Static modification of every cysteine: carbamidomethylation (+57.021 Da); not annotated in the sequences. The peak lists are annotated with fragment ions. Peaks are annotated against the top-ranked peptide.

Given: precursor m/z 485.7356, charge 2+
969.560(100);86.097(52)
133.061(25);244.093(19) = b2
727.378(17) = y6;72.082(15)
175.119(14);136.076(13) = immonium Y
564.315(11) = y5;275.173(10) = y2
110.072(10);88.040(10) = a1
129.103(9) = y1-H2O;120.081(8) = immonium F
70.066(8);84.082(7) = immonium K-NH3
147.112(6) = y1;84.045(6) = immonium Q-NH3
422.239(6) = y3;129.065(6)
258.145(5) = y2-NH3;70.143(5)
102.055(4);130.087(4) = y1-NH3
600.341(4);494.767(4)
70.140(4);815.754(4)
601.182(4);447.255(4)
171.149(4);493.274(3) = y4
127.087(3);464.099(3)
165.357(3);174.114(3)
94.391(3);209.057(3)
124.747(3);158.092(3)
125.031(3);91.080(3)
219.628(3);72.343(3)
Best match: DQYAAFQK
Est. probability: 99%
Calculated monoisotopic mass: 969.4556 Da | Precursor mass error: +1.1 ppm | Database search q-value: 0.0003 | Neutral mass: 969.457 Da | Order taken from the database: D1-Q2

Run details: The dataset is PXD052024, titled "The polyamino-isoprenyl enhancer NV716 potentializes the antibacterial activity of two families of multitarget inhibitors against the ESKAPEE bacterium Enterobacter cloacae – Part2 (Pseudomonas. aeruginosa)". Source species: Pseudomonas aeruginosa BWHPSA046. Sample details: strain: PAO1; material: total cell lysate; extract: streptavidin enrichment of desthiobiotin-clicked proteins. enzyme=trypsin. The spectra were recorded on Q Exactive Plus. Fragment peaks have been charge-reduced to 1+ wherever their charge could be determined.